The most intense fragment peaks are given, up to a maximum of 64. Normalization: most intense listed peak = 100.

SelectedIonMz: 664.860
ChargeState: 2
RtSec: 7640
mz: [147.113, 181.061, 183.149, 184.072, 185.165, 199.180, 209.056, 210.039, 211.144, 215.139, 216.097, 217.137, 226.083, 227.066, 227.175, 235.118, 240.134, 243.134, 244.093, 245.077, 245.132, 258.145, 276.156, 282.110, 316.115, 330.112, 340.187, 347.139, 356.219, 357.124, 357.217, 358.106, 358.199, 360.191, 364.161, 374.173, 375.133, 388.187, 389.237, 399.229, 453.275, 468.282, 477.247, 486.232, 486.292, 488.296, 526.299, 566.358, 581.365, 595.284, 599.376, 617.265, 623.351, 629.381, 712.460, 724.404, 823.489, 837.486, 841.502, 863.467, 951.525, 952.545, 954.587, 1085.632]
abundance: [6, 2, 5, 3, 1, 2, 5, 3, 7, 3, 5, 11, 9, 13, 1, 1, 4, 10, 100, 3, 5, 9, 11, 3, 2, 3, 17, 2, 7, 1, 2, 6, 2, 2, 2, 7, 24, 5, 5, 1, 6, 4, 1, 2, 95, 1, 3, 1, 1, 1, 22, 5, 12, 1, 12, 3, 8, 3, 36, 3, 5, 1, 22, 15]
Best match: DQMIEILPLEK
Assignment confidence: near certain, 99%
Formula: C59H101N13O19S
Share of listed intensity explained: 86%
Stretches of unproven order: D1-Q2
Assigned peaks: {"y1": 147.11, "int(LP-CO)": 183.15, "int(IL-CO)": 199.18, "int(LP)": 211.14, "int(IE-CO)": 215.14, "a2": 216.10, "int(MI-CO)": 217.14, "b2-H2O": 226.08, "b2-NH3": 227.07, "int(IL)": 227.18, "int(IE)": 243.13, "b2": 244.09, "int(MI)": 245.13, "y2-H2O": 258.15, "y2": 276.16, "int(PLE)": 340.19, "a3": 347.14, "int(IEI)": 356.22, "b3-H2O": 357.12, "b3-NH3": 358.11, "int(MIE)": 374.17, "b3": 375.13, "y3": 389.24, "int(EILP)": 453.28, "y4-H2O": 468.28, "y4": 486.29, "y5-H2O": 581.37, "y5": 599.38, "b5": 617.27, "y6": 712.46, "y7-H2O": 823.49, "y7": 841.50, "y8": 954.59, "y9": 1085.63}

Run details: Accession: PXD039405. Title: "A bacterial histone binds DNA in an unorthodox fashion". The sample: organism: Bdellovibrio bacteriovorus; material: cells; extract: whole cell extract; method: Q Exactive, HCD, 120 min gradient. Digested with trypsin. Fragmentation = HCD.